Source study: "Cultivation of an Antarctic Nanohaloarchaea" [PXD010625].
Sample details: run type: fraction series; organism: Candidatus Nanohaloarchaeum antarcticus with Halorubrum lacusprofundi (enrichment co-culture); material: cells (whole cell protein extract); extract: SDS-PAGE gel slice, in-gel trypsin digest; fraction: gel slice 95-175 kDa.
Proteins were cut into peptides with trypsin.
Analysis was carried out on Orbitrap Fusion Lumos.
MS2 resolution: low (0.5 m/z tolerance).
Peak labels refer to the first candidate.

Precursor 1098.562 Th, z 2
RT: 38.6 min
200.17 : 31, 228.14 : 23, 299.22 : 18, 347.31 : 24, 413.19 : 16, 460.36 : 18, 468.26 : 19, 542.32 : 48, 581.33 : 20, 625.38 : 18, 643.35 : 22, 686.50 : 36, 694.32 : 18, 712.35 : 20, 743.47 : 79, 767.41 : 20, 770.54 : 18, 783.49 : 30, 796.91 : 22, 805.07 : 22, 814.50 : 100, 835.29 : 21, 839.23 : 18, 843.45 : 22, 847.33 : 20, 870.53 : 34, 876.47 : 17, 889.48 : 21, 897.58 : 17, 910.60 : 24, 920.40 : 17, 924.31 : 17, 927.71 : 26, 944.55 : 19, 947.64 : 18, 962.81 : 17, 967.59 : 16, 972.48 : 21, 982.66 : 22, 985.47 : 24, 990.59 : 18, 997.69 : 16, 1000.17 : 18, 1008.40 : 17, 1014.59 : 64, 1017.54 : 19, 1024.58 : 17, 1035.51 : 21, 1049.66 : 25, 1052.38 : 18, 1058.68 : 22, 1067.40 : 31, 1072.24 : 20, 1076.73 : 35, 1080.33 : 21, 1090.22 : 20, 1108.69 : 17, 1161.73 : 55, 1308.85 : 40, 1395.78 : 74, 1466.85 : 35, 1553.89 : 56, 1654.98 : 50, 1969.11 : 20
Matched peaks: 347.31 is y3 +ISK, 460.36 is y4 +I, 686.50 is y6 +PE, 743.47 is y7 +G, 814.50 is y8 +A, 927.71 is y9 +I, 1014.59 is y10 +S, 1161.73 is y11 +F, 581.33 is y11^2, 1308.85 is y12 +F, 1395.78 is y13 +S, 1466.85 is y14 +A, 1553.89 is y15 +S, 1654.98 is y16 +T, 1969.11 is y19 +ANE, 228.14 is b2 +[Carbamidomethyl]-AV, 299.22 is b3 +A, 413.19 is b4 +N, 542.32 is b5 +E, 643.35 is b6 +T, 1035.51 is b10, 910.60 is y9-17, 997.69 is y10-17, 625.38 is b6-18, 712.35 is b7-18, 783.49 is b8-18, 870.53 is b9-18, 1017.54 is b10-18, 200.17 is a2
Best match: [Carbamidomethyl]-AVANETSASFFSIAGPEIISK
Match confidence: about even, 40%
Observed mass: 2195.109 Da